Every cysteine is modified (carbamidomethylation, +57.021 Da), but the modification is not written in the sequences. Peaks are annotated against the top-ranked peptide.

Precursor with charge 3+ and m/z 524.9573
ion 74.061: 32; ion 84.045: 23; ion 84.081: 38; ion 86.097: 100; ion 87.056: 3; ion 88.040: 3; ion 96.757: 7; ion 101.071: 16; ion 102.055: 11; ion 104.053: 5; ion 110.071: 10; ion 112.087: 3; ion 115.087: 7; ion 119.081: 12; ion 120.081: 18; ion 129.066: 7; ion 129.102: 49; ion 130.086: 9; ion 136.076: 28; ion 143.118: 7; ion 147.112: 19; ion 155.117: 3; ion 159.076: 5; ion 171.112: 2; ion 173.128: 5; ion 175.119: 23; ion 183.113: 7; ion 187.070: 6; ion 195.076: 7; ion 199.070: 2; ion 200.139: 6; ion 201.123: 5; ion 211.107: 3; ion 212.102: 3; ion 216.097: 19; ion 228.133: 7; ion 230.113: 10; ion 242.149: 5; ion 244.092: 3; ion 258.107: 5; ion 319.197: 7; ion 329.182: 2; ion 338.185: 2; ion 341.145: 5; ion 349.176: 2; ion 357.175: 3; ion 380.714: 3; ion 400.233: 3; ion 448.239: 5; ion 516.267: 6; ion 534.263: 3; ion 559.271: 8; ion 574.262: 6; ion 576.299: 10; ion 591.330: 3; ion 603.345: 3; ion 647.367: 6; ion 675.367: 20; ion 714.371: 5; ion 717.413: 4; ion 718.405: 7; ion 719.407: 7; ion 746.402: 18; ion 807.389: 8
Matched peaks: 147.112 = y1, 74.061 = y1++, 319.197 = y3, 448.239 = y4, 576.299 = y5, 675.367 = y6, 338.185 = y6++, 746.402 = y7, 230.113 = b2, 714.371 = b6, 129.102 = y1-H2O, 130.086 = y1-NH3, 200.139 = y2-H2O, 201.123 = y2-NH3, 559.271 = y5-NH3, 329.182 = y6-H2O++, 212.102 = b2-H2O, 349.176 = b6-NH3++, 357.175 = int. VEQ, 84.045 = imm. E-H2O, 84.081 = imm. K-NH3, 86.097 = imm. L/I, 101.071 = imm. Q, 102.055 = imm. E
Peptide: TQKVEQLAVQETAK
Certainty: 99%
PTMs: none | Precursor error: -1.2 ppm | Bonds covered: 8 of 13 | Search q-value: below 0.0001 | From protein: EF-hand domain-containing protein (TRIADDRAFT_51942, B3RLA9)

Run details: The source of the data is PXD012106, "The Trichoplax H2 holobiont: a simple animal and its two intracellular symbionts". The biological material was derived from Trichoplax sp. H2. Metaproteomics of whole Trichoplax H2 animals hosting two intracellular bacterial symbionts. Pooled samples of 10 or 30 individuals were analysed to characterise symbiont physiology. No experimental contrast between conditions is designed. Cleavage enzyme: trypsin. Data were collected with HCD fragmentation on Q Exactive.